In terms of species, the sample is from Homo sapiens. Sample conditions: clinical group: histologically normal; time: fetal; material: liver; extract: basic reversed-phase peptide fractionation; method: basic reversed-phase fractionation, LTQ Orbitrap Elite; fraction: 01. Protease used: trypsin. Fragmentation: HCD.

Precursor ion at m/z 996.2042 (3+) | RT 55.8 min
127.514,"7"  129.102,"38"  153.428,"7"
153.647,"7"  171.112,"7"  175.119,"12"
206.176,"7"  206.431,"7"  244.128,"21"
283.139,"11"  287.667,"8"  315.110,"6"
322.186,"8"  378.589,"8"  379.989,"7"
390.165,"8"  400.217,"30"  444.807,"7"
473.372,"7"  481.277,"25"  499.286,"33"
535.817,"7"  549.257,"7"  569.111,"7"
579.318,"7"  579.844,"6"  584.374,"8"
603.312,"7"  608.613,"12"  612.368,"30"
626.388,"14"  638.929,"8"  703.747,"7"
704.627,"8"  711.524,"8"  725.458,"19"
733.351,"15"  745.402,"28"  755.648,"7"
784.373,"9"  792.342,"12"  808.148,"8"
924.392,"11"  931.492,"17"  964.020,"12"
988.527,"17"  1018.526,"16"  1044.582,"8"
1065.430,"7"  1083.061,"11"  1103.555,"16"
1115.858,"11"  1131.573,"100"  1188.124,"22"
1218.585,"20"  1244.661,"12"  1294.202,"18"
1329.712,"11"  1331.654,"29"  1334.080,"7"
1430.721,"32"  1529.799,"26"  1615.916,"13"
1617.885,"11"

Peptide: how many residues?
26 residues in total.

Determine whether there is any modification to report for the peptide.
No modifications to list.

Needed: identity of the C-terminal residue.
It is arginine (R).

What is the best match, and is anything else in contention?
- VGDKVLLPEYGGTKVVLDDKDYFLFR (very strong, 99%)

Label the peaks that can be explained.
- 129.102: a2
- 175.119: y1
- 244.128: a3
- 322.186: y2
- 390.165: internal PEY
- 400.217: b4
- 481.277: b5-18
- 499.286: b5
- 584.374: a6
- 612.368: b6
- 725.458: b7
- 745.402: y5
- 988.527: y7
- 1018.526: y17^2
- 1083.061: y18^2
- 1103.555: y8
- 1131.573: y19^2
- 1188.124: y20^2
- 1218.585: y9
- 1244.661: y21^2
- 1294.202: y22^2
- 1329.712: b13
- 1331.654: y10
- 1430.721: y11
- 1529.799: y12

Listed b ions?
b4, b5, b6, b7 and b13.